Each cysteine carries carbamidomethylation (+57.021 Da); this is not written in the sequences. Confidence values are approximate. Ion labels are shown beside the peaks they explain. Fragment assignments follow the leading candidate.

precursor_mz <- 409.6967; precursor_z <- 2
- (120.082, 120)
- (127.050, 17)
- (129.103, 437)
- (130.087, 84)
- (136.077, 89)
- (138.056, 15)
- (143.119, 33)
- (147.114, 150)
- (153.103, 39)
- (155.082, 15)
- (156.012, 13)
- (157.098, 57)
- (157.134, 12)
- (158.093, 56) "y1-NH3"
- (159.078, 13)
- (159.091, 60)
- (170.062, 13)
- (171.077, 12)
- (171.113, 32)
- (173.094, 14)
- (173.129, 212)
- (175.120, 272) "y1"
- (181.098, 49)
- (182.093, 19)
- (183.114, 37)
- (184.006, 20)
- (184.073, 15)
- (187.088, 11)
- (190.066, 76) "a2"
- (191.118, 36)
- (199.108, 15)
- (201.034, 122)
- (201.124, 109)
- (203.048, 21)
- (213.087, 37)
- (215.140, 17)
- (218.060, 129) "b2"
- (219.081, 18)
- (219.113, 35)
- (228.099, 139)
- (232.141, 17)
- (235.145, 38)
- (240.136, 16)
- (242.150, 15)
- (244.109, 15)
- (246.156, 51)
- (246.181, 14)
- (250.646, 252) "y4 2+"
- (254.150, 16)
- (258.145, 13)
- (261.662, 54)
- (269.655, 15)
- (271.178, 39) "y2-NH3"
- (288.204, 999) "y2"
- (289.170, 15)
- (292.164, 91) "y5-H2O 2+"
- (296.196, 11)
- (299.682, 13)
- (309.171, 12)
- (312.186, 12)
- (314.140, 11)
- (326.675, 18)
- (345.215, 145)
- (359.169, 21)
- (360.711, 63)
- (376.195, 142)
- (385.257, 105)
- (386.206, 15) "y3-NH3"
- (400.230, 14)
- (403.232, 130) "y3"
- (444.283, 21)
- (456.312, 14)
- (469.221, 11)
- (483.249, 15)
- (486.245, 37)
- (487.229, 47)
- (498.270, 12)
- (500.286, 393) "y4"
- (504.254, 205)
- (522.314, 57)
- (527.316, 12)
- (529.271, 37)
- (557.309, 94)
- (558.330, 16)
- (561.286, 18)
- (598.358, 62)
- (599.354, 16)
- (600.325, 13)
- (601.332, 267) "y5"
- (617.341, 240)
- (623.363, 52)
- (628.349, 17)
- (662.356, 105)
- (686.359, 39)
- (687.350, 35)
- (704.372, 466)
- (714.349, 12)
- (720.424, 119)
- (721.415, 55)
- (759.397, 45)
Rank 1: GCTPDLR - 99%
Precursor error: +4.4 ppm
Backbone bonds with an ion: 5 of 6
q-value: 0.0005
Protein's organism: Arabidopsis thaliana
Precursor neutral mass: 817.379 Da

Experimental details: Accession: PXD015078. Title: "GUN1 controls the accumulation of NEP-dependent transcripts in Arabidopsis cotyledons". Origin (species): Arabidopsis thaliana. Experimental condition: strain: Col-0; genotype: wild type; material: seedlings (cotyledons); treatment: lincomycin; time: 6 days after sowing; extract: soluble protein fraction. The sample was digested using trypsin. Tandem mass spectra were obtained on Q Exactive.